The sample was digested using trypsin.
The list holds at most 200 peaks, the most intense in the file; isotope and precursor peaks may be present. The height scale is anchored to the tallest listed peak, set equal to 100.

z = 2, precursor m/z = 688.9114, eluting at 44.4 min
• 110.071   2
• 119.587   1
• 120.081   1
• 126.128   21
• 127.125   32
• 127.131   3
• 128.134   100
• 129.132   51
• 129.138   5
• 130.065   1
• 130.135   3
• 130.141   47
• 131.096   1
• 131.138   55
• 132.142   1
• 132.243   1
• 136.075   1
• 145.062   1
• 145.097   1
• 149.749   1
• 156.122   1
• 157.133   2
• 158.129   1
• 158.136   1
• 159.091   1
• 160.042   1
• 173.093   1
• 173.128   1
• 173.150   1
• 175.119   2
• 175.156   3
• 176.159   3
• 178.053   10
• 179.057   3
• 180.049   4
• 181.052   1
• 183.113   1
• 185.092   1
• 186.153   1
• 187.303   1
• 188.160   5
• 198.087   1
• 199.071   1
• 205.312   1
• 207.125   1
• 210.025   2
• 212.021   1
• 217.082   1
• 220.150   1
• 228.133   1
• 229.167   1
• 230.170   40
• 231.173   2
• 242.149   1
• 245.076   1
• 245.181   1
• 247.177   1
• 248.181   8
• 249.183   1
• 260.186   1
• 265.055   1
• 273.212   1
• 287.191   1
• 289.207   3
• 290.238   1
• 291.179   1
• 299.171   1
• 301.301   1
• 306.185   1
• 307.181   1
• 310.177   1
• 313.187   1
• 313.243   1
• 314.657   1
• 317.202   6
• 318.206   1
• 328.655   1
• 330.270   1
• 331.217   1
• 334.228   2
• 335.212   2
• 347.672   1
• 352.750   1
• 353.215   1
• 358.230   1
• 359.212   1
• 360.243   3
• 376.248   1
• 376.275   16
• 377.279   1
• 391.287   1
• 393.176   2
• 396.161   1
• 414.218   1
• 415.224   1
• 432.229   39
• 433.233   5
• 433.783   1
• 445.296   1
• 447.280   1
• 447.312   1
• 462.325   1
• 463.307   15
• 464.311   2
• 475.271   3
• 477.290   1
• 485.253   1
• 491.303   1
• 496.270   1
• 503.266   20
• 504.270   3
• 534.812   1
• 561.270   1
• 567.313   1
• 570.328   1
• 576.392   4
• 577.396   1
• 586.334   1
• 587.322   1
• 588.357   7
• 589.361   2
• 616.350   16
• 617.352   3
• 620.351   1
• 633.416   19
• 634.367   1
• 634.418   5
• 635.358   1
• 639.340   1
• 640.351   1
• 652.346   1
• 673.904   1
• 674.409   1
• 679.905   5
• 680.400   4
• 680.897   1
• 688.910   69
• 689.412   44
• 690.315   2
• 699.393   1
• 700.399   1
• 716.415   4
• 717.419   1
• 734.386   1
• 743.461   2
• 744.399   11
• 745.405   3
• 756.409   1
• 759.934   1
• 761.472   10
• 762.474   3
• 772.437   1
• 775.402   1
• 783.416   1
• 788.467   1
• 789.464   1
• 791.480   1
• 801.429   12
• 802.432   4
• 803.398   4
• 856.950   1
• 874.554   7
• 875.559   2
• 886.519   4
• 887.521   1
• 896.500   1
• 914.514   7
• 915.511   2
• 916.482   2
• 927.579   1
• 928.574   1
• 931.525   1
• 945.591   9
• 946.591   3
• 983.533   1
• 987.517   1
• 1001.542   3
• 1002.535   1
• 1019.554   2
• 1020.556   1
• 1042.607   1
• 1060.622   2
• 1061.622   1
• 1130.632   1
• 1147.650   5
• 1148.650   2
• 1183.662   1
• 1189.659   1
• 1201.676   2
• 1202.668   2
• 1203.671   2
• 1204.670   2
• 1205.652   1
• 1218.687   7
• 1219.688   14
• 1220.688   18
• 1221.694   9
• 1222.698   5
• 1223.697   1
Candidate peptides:
- (tmt)-SDALQGLSK(tmt) - confident, 99%
Chemical formula: C54[13C]8H107N13[15N]2O19 | Bond coverage: 8 of 8 | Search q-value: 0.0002 | Precursor neutral mass: 1375.808 Da
Fragment ions: y1 at 376.275 | y2 at 463.307 | y3 at 576.392 | y4 at 633.416 | y5 at 761.472 | y6 at 874.554 | y7 at 945.591 | y8 at 1060.622 | b1 at 317.202 | b2 at 432.229 | b3 at 503.266 | b4 at 616.350 | b6 at 801.429 | b7 at 914.514 | b8 at 1001.542 | y2-H2O at 445.296 | y5-H2O at 743.461 | y7-H2O at 927.579 | y8-H2O at 1042.607 | b2-H2O at 414.218 | b3-H2O at 485.253 | b6-H2O at 783.416 | b7-H2O at 896.500 | b8-H2O at 983.533 | a1 at 289.207 | a3 at 475.271 | a4 at 588.357 | a7 at 886.519 | precursor-H2O++ at 679.905 | precursor++ at 688.910 | internal LQ at 242.149 | internal LQG at 299.171 | internal ALQ at 313.187 | intact tag at 230.170 | reporter ion at 126.128 | reporter ion at 127.125 | reporter ion at 127.131 | reporter ion at 128.134 | reporter ion at 129.132 | reporter ion at 129.138 | reporter ion at 130.135 | reporter ion at 130.141 | reporter ion at 131.138 | reporter ion 13C at 132.142 | intact tag 13C at 231.173 | b1 13C at 318.206 | y1 13C at 377.279 | b2-H2O 13C at 415.224 | b2 13C at 433.233 | y2 13C at 464.311 | b3 13C at 504.270 | y3 13C at 577.396 | a4 13C at 589.361 | b4 13C at 617.352 | y4 13C at 634.418 | precursor++ 13C at 689.412 | y5 13C at 762.474 | b6 13C at 802.432 | y6 13C at 875.559 | a7 13C at 887.521 | b7 13C at 915.511 | y7 13C at 946.591 | y8 13C at 1061.622